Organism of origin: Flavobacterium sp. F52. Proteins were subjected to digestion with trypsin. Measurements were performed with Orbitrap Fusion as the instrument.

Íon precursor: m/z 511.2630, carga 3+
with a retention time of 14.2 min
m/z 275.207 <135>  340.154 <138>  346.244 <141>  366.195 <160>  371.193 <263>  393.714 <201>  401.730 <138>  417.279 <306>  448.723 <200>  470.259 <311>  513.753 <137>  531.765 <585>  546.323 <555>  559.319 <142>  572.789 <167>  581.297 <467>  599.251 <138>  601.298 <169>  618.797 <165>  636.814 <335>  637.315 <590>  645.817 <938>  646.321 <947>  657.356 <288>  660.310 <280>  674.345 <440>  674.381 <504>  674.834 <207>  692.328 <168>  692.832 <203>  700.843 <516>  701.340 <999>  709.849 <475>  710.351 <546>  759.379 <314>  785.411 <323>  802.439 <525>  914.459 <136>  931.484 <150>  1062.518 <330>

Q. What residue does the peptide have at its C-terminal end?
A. Lysine (K).

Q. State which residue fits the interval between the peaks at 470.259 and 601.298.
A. A difference of 131.039 is observed; it matches methionine (M), residue mass 131.040.

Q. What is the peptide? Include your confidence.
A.
#1 LQEVMEQQEAAKK (prob. 99%)

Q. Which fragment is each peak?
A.
  275.207 y2
  346.244 y3
  371.193 b3
  417.279 y4
  470.259 b4
  531.765 y9 2+
  546.323 y5
  572.789 y10-NH3 2+
  581.297 y10 2+
  601.298 b5
  636.814 y11-H2O 2+
  637.315 y11-NH3 2+
  645.817 y11 2+
  646.321 y11 2+ iso1
  657.356 y6-NH3
  674.381 y6
  700.843 y12-H2O 2+
  701.340 y12-NH3 2+
  709.849 y12 2+
  710.351 y12 2+ iso1
  785.411 y7-NH3
  802.439 y7
  914.459 y8-NH3
  931.484 y8
  1062.518 y9
Apparently also in the isolation window: MKREDVVDNANIK [z=3] - y5 559.319, b5 660.310, y6 674.345, b6 759.379